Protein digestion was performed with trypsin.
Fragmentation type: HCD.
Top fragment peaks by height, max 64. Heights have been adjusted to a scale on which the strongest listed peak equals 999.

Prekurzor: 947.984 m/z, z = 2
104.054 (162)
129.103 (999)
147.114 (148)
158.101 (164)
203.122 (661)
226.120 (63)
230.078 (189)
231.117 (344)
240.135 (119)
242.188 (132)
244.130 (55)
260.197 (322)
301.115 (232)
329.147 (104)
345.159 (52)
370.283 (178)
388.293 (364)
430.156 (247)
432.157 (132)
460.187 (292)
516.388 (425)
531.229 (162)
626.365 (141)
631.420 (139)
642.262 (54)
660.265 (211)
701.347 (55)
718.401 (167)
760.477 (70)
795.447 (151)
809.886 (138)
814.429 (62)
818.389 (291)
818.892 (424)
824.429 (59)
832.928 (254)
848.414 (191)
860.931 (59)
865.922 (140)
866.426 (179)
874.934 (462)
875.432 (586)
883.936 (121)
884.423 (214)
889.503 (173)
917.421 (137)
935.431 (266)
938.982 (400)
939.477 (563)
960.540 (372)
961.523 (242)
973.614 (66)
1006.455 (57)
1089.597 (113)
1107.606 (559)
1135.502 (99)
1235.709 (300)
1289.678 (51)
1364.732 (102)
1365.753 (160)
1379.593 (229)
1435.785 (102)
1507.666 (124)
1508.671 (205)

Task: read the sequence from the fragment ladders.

The precursor ion (m/z 947.984, charge 2+) has a neutral mass of 1893.953 Da.

y ladder, starting at 19.018 for water plus a proton, read from the C-terminus:
y1 147.114: +128.096 = K
y2 260.197: +113.083 = L/I
y3 388.293: +128.096 = K
y4 516.388: +128.095 = K
y5 631.420: +115.032 = D
y7 889.503: +258.083 = a mass that would fit E + E
y8 960.540: +71.037 = A
y9 1107.606: +147.066 = F
y10 1235.709: +128.103 = K
y11 1364.732: +129.023 = E
y12 1435.785: +71.053 = A
Whole peptide (MH+) minus the last y ion: 459.18 = a gap, left open

b ions in order from the N-terminus, measured from a proton (1.007):
b2 231.117: +230.110 = possibly E + T, or M + V
b3 345.159: +114.042 = N
b4 460.187: +115.028 = D
b5 531.229: +71.042 = A
b6 660.265: +129.036 = E
b8 935.431: +275.166 = possibly F + K
b9 1006.455: +71.024 = A
b10 1135.502: +129.047 = E
b 1507.666: +372.164 = a mass that would fit W + W
End of the b ladder to MH+ - H2O: 369.28 = a gap, left open

Across the two ladders, b 1135.502 to the complement of y 631.420: 129.05 = E

So far the sequence reads [230.110 Da]NDAEKFAEEDKKLK, with masses in place of the unread parts. L = Leu or Ile.

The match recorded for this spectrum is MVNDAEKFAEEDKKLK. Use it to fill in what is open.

MV accounts for the 230.110 gap (calc. 230.109).
Its calculated mass is 1893.951 Da, and the precursor gives 1893.953.

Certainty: 99%
What each peak is: 147.114 y1; 260.197 y2; 388.293 y3; 516.388 y4; 631.420 y5; 889.503 y7; 960.540 y8; 1107.606 y9; 1235.709 y10; 1364.732 y11; 1435.785 y12; 718.401 y12++; 832.928 y14++; 231.117 b2; 345.159 b3; 460.187 b4; 531.229 b5; 660.265 b6; 935.431 b8; 1006.455 b9; 1135.502 b10; 1379.593 b12; 1507.666 b13; 818.389 b14++; 874.934 b15++; 129.103 y1-H2O; 242.188 y2-H2O; 370.283 y3-H2O; 1089.597 y9-H2O; 824.429 y14-NH3++; 642.262 b6-H2O; 917.421 b8-H2O; 809.886 b14-NH3++; 865.922 b15-H2O++; 866.426 b15-NH3++; 203.122 a2; 938.982 precursor-H2O++; 939.477 precursor-NH3++; 230.078 ND internal; 244.130 DK internal; 301.115 NDA internal; 329.147 VND internal; 430.156 NDAE internal; 104.054 imm(M); 818.892 b14++ 13C; 875.432 b15++ 13C; 1508.671 b13 13C